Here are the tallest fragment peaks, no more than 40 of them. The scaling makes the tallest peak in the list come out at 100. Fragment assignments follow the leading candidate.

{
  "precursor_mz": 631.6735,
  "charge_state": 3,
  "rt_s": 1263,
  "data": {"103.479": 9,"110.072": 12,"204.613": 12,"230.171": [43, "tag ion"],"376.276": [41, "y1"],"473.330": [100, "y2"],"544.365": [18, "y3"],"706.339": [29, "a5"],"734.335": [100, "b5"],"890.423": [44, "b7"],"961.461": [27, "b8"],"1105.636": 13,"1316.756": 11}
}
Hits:
* [+229.1629]-C[+57.0215]TGGEVGATSSLAPK[+229.1629] | 90%
Molecular formula: C74[13C]8H139N19[15N]2O27S
Calculated monoisotopic mass: 1892.0079 Da
Precursor mass error: -4.9 ppm
Source protein: Large ribosomal subunit protein uL11 (rpl12, Q7ZUG1)
Position in protein: 17-31
Neutral mass: 1891.999 Da
Order not fixed by the main ion series: C1-E5, V6-G7, T9-L12

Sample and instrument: In terms of species, the sample is from Danio rerio. The sample: material: liver; time: 21 days exposure. Digested with trypsin. What were the spectra measured on? Q Exactive.